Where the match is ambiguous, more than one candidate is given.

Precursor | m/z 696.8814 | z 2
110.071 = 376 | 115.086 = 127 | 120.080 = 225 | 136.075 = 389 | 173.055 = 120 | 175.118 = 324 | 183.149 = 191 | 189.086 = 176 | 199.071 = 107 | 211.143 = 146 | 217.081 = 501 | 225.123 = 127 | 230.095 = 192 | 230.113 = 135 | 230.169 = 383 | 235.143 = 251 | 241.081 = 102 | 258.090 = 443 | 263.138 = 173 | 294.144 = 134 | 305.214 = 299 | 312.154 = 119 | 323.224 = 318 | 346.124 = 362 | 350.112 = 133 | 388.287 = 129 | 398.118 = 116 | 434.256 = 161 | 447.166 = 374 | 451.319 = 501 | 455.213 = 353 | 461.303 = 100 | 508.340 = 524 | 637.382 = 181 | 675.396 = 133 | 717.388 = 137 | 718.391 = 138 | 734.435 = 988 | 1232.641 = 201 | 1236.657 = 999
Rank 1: SEELSLPEGK(tmtpro) [0.99]
Modifications: a TMTpro tag on K10; Mass error: +1.0 ppm; Intensity explained: 33%; Bonds covered: 6 of 9; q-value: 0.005; Protein's organism: Mus musculus; Precursor neutral mass: 1391.748 Da
Ion assignments: 451.319 is y1 +K(tmtpro), 508.340 is y2 +G, 637.382 is y3 +E, 734.435 is y4 +P, 217.081 is b2 +SE, 346.124 is b3 +E, 199.071 is b2-H2O, 189.086 is a2, 305.214 is intact tag

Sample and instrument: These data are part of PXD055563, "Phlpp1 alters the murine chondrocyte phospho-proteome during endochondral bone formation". The material is from Mus musculus. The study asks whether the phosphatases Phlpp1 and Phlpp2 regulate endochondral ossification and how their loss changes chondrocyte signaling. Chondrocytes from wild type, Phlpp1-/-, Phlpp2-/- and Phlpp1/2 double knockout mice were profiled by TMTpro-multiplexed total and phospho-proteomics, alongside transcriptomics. Enzyme: trypsin. Instrument = Orbitrap Fusion Lumos.